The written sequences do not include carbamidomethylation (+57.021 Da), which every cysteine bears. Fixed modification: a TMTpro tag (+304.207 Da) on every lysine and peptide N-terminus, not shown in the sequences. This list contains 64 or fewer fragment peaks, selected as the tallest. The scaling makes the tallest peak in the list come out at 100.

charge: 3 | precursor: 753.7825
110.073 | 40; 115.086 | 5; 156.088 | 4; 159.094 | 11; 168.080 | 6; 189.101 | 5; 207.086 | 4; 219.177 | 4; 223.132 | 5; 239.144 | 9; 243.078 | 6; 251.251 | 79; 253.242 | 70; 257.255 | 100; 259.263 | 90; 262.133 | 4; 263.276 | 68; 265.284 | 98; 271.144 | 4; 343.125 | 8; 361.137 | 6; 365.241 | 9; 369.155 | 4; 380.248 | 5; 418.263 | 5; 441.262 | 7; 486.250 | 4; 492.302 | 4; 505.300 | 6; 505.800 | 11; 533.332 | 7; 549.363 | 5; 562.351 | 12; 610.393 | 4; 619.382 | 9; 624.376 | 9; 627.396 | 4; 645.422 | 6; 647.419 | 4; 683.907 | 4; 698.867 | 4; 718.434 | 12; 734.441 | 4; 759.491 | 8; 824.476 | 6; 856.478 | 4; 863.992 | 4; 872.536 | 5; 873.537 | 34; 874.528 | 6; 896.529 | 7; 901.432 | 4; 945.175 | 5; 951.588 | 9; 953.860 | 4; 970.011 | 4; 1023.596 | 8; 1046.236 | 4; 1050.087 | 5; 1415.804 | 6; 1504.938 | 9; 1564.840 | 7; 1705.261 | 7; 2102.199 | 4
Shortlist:
1. IDLLNHLIQASQSKA (prob. 90%)
Theoretical neutral mass: 2258.3244 Da
Observed mass: 2258.326 Da
Order not shown by the fragments: I1-D2, I8-A10, S11-A15
Fragment matches:
824.48: y5
533.33: b2 +ID
759.49: b4 +LL
873.54: b5 +N
505.80: b6(2+) +H
562.35: b7(2+) +L
718.43: b10(2+) +IQA
110.07: imm. H

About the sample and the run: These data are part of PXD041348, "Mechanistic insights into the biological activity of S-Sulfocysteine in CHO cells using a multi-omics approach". Organism(s): Cricetulus griseus. Experimental condition: run type: fraction series; strain: CHO-K1 GS; material: cells; extract: tryptic peptides, high pH reversed-phase fraction; fraction: fraction 4. The proteins had been digested by trypsin. For these measurements the instrument was timsTOF Pro.